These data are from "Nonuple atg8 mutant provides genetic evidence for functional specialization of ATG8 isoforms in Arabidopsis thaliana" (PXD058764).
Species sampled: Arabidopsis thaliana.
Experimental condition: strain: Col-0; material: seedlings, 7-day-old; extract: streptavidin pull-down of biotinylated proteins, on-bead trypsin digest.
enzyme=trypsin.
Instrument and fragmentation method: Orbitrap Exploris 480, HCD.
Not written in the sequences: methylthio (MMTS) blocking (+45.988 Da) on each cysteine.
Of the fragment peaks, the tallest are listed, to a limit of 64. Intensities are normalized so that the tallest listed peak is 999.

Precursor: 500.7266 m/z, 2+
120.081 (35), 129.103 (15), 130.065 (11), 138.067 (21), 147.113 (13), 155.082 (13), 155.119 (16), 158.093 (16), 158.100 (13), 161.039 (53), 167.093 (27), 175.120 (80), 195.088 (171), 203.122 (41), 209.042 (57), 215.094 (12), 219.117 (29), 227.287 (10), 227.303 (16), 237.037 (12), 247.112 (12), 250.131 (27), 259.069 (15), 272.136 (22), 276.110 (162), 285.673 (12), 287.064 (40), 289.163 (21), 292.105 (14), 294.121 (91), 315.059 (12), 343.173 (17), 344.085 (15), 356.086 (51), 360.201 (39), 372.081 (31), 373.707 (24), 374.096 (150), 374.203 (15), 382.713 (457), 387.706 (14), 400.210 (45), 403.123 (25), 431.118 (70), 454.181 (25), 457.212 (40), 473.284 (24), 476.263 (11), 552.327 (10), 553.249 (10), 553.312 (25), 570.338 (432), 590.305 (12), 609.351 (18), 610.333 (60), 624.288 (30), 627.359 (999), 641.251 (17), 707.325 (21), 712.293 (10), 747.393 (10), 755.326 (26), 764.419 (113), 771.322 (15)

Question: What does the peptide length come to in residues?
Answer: 9 residues.

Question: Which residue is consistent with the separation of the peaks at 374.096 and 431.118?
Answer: The gap comes to 57.022. The residue that fits is glycine (G), residue mass 57.021.

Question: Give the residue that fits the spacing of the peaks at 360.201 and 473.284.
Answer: The peaks are 113.083 apart, matching leucine or isoleucine (L/I) with residue mass 113.084.

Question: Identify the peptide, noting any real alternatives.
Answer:
1. SCHGPLANR, probability 99%

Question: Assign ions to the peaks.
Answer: 627.359 = y6, 382.713 = y7++, 570.338 = y5, 195.088 = HG internal, 374.096 = b3, 764.419 = y7, 175.120 = y1, 431.118 = b4, 610.333 = y6-NH3, 209.042 = a2, 356.086 = b3-H2O, 457.212 = y8++, 287.064 = CH internal, 360.201 = y3, 167.093 = HG-CO internal, 403.123 = a4, 553.312 = y5-NH3, 473.284 = y4, 272.136 = y2-NH3, 289.163 = y2, 343.173 = y3-NH3, 641.251 = b6, 158.093 = y1-NH3, 344.085 = CHG internal, 374.203 = y7-NH3++, 259.069 = CH-CO internal, 155.082 = GP internal, 237.037 = b2, 285.673 = y5++, 747.393 = y7-NH3, 712.293 = b7

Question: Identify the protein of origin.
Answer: Large ribosomal subunit protein uL16z (RPL10A, Q93VT9), residues 201 to 209 (shared; other genes: 2).